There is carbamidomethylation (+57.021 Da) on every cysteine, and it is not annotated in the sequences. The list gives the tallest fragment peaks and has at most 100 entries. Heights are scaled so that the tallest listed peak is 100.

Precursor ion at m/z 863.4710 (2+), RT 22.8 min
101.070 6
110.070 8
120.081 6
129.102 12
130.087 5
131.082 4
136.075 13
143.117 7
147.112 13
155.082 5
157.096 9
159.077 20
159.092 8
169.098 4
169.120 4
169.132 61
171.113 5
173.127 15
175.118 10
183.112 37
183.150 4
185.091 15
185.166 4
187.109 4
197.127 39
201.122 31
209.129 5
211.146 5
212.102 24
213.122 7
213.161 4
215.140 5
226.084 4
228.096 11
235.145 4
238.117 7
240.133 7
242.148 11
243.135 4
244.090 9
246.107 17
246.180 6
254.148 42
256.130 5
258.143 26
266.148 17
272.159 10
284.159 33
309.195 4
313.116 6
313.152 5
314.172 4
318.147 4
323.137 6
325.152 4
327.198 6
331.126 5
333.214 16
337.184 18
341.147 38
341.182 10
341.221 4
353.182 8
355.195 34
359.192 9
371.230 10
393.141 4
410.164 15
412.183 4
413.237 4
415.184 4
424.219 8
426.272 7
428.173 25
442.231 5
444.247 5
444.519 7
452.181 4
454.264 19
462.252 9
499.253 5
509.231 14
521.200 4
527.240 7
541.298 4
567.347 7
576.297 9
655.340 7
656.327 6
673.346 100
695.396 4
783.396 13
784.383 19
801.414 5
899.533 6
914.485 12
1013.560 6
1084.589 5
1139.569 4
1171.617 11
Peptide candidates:
* LSASPVSAVLQPNESVK | 0.99
Modifications: none | Precursor mass error: -2.0 ppm | Bonds covered: 14 of 16 | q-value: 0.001
Explained peaks: 101.070 = imm. Q, 129.102 = y1-H2O, 130.087 = y1-NH3, 147.112 = y1, 173.127 = a2, 183.112 = b2-H2O, 201.122 = b2, 228.096 = internal SAS-H2O, 238.117 = internal ASP-H2O, 240.133 = internal VSA-H2O, 246.107 = internal SAS, 246.180 = y2, 254.148 = b3-H2O, 256.130 = internal ASP, 258.143 = internal VSA, 266.148 = internal SPV-H2O, 272.159 = b3, 284.159 = internal SPV, 333.214 = y3, 341.182 = b4-H2O, 355.195 = internal ASPV, 359.192 = b4, 428.173 = internal PNES, 444.247 = y4-H2O, 454.264 = internal PVSAV, 462.252 = y4, 527.240 = internal PNESV, 567.347 = internal PVSAVL, 576.297 = y5, 655.340 = y6-H2O, 656.327 = y6-NH3, 673.346 = y6, 783.396 = y7-H2O, 784.383 = y7-NH3, 801.414 = y7, 914.485 = y8, 1013.560 = y9, 1084.589 = y10, 1171.617 = y11

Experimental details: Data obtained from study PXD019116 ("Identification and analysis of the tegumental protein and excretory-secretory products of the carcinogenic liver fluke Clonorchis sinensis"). Organisms in this study: Rattus norvegicus and Clonorchis sinensis. The sample: time: adult stage. The protease used was trypsin. Instrument used: LTQ Orbitrap Elite.